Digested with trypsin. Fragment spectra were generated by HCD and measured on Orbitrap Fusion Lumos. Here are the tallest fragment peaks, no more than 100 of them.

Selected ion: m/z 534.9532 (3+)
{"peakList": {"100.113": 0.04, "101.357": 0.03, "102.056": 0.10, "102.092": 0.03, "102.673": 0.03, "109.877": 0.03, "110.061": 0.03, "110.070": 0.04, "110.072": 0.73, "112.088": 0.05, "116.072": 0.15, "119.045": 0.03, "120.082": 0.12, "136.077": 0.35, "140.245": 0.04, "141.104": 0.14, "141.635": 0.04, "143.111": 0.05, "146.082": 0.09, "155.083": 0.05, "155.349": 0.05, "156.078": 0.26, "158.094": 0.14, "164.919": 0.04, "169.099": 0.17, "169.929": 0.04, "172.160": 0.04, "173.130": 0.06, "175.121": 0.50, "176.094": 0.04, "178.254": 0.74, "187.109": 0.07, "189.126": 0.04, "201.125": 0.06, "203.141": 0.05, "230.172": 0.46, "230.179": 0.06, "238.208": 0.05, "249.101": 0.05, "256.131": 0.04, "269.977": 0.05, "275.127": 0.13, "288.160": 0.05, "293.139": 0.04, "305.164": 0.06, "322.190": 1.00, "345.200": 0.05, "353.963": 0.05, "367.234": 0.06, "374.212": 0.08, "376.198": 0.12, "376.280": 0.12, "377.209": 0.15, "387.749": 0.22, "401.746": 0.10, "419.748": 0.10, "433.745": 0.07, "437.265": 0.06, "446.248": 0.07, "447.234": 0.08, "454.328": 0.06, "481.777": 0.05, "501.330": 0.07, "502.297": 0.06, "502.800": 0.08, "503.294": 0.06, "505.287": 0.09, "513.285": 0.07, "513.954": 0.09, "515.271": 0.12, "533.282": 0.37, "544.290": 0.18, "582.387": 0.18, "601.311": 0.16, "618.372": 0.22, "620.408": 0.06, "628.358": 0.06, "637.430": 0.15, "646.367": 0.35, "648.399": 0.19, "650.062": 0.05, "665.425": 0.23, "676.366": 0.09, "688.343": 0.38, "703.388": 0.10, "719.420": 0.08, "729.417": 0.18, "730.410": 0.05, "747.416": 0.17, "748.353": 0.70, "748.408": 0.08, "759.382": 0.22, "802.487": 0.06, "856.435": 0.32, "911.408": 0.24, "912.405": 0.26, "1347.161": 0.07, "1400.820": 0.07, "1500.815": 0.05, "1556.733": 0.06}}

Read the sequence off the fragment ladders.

Precursor m/z 534.9532 at 3+ works out to 1601.838 Da neutral mass.

y series from the C-terminal end, starting value H2O + H+ (19.018):
y1 175.121: +156.103 = R
y 376.198: +201.077 = a gap consistent with N + S
y 447.234: +71.036 = A
y 544.290: +97.056 = P
y 601.311: +57.021 = G
y 688.343: +87.032 = S
y 759.382: +71.039 = A
y 856.435: +97.053 = P
How far from the last y ion to MH+? 746.41 = a gap that this step does not resolve

b series, read from the N-terminus, starting from a proton (1.007):
b1 345.200: +344.193 = D with the terminal +229.16
b2 446.248: +101.048 = T
b3 533.282: +87.034 = S
b4 646.367: +113.085 = L/I
b5 747.416: +101.049 = T

The steps fix (tmt)-DTSLTPASGPA<gap 201.077>R, where a mass stands for residues that they leave open. I and L are not distinguished.

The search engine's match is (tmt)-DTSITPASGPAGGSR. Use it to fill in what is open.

201.077 = GGS (calculated 201.075)
Total: 1601.821 Da calculated, 1601.838 Da from the precursor.

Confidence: near certain, 99%
Marked peaks: y1 at 175.121, whole tag at 230.172, y8 at 688.343, b3 at 533.282, b4 at 646.367, y10 at 856.435, a4 at 618.372, y9 at 759.382, y6 at 544.290, b5 at 747.416, y7 at 601.311, y1-NH3 at 158.094, y4 at 376.198, b3-H2O at 515.271, a3 at 505.287, a5 at 719.420, y5 at 447.234, b2 at 446.248, b4-H2O at 628.358, b1 at 345.200, imm R-NH3 at 112.088, internal-PAS at 256.131